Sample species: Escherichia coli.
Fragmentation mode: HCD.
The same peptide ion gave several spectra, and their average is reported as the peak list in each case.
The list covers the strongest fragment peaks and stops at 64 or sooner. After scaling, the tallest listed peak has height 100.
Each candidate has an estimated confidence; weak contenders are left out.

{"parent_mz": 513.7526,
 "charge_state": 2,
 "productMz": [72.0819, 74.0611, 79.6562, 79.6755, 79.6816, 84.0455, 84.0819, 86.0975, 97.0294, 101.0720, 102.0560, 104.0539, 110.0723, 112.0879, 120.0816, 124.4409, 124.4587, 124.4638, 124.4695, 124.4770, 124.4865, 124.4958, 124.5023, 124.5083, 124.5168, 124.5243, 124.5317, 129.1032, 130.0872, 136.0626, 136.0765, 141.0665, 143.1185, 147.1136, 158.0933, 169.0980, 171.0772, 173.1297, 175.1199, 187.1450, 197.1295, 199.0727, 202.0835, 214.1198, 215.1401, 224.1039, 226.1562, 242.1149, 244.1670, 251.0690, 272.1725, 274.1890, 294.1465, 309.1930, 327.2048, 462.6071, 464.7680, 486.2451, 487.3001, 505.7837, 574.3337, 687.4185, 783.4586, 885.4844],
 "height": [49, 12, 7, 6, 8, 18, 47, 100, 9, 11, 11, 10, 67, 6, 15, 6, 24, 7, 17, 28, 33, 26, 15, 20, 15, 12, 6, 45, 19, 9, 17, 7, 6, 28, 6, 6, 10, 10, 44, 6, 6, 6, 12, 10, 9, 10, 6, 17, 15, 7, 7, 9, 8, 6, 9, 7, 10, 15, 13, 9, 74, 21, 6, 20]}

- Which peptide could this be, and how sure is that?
  AS[Phospho]TISNVVR
How sure: 85%
Alternatives: AST[Phospho]ISNVVR (confidence 15%)

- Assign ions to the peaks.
  175.1199 y1 | 274.1890 y2 | 487.3001 y4 | 574.3337 y5 | 687.4185 y6 | 158.0933 y1-NH3 | 141.0665 b2-H3PO4 | 242.1149 b3-H3PO4 | 464.7680 prec-H3PO4²⁺ | 72.0819 imm. V | 74.0611 imm. T | 86.0975 imm. L/I | 112.0879 imm. R-NH3

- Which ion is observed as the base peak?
  m/z 86.0975 is imm. L/I: the immonium ion of leucine or isoleucine.